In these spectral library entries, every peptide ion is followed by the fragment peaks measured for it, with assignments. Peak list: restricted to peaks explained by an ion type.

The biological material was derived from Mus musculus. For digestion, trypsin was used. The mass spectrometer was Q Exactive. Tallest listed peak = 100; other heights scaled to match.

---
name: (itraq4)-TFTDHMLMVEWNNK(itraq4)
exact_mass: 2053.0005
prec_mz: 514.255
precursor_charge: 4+
mass: [291.21,110.07,373.68,439.20,495.75,159.09,145.11,405.26,120.08,746.36,609.30,502.27,519.30]
RelativeIntensity: [100,63,39,31,31,29,26,24,18,12,11,8,7]
assignment: ["y1","imm(H)","b5^2","b6^2","b7^2","imm(W)","whole tag","y2","imm(F)","b5","b4","y3-NH3","y3"]
ID confidence: very strong, 99%

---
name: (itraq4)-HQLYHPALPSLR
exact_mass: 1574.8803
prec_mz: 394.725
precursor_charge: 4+
mass: [110.07,472.29,686.38,175.12,375.23,523.31,136.08,410.23,412.22,173.13,169.10,282.17,288.20,658.38,141.10,158.09,145.11,271.18,455.26,585.37,236.65,454.28,273.14,823.43,185.09,205.62,656.41,201.12,495.32,753.46,795.44,167.08,358.21,235.12,669.35,496.27,301.13,157.10]
RelativeIntensity: [100,69,54,53,50,50,48,44,30,19,17,17,17,17,16,15,14,13,12,10,10,10,10,9,7,7,7,6,6,6,5,5,5,5,5,5,5,5]
assignment: ["imm(H)","y4","b4","y1","y3","b3","imm(Y)","b2","b5^2","internal SL-CO","internal PA","b1","y2","a4","internal PA-CO","y1-NH3","whole tag","y2-NH3","y4-NH3","y5","y4^2","y4-H2O","internal YH-CO","b5","internal PS","b2^2","y6","internal SL","a3","y7","a5","internal PS-H2O","y3-NH3","internal HP","b4-NH3","b7^2","internal YH","internal PS-CO"]
ID confidence: very strong, 99%

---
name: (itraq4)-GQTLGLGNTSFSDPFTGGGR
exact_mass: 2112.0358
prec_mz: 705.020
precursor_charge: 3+
mass: [691.35,120.08,601.34,175.12,893.41,145.11,306.14,714.43,346.18,431.24,544.32,771.45,447.23,413.23,885.49,594.30,1040.48,516.33,158.09,686.43,330.19,216.10,526.31]
RelativeIntensity: [100,63,51,30,24,21,18,17,17,16,15,14,13,11,10,9,8,7,7,7,6,6,6]
assignment: ["y7","imm(F)","b5","y1","y9","whole tag","internal FTG","b6","y4","b3","b4","b7","y5","b3-H2O","b8","y6","y10","a4","y1-NH3","a6","b2","internal TGG","b4-H2O"]
ID confidence: very strong, 99%

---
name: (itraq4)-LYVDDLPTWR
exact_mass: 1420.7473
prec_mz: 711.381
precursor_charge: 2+
mass: [672.38,175.12,145.11,1164.57,787.41,258.19,750.38,542.27,559.30,159.09,136.08,1001.51,902.44,230.20,421.26,344.17,158.09,635.35,520.33,655.35,863.47,361.20,199.11,183.15,492.33,344.14,211.14,181.10,171.11,493.19,445.22,393.26]
RelativeIntensity: [100,62,41,31,29,29,28,23,23,19,19,18,18,15,13,12,10,9,8,8,7,6,6,5,5,4,4,4,4,4,3,3]
assignment: ["y5","y1","whole tag","y9","y6","b1","b5","y4-NH3","y4","imm(W)","imm(Y)","y8","y7","a1","b2","y2-NH3","y1-NH3","b4","b3","y5-NH3","b6","y2","internal PT","internal LP-CO","a3","internal DDL","internal LP","internal PT-H2O","internal PT-CO","internal YVDD","y3-NH3","a2"]
ID confidence: very strong, 99%